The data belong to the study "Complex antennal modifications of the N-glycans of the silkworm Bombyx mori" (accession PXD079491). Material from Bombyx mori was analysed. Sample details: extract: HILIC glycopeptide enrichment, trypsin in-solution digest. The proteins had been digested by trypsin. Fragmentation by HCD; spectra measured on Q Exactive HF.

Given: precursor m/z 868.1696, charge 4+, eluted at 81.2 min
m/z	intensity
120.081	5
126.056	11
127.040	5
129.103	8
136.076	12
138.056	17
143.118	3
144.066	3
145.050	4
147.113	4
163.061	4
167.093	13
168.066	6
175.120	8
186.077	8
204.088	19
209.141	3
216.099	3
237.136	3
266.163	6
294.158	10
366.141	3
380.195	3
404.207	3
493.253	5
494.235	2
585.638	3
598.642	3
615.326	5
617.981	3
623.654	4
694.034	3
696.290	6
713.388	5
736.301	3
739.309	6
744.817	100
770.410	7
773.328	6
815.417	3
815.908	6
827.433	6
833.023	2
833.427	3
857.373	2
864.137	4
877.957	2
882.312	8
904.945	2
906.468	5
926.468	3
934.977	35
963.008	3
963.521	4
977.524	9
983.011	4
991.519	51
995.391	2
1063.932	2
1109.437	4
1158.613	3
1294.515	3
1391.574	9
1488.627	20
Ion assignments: 175.120 y1, 882.312 y6, 995.391 y7, 1109.437 y8, 1294.515 y10, 1391.574 y11, 696.290 y11 2+, 1488.627 y12, 744.817 y12 2+, 294.158 b2, 493.253 b4, 1158.613 b10, 615.326 b11 2+, 713.388 b13 2+, 770.410 b14 2+, 827.433 b15 2+, 877.957 b16 2+, 585.638 b16 3+, 906.468 b17 2+, 934.977 b18 2+, 623.654 b18 3+, 991.519 b19 2+, 736.301 y12-NH3 2+, 404.207 b3-H2O, 926.468 b18-NH3 2+, 983.011 b19-NH3 2+, 167.093 a1, 266.163 a2, 216.099 internal NT, 380.195 internal PPGQ, 494.235 internal PPGQN
Proposed peptide: H[Carbamidomethyl]VQAPVTRPDAPVNNTGGLPPGQNIC[Carbamidomethyl]EEC[Carbamidomethyl]ER
Posterior probability: 0.45
Alternatives: [Carbamidomethyl]-HVQAPVTRPDAPVNNTGGLPPGQNIC[Carbamidomethyl]EEC[Carbamidomethyl]ER (0.20); something else (0.35)
Too few site-determining ions to place the modification firmly.
Precursor neutral mass: 3468.649 Da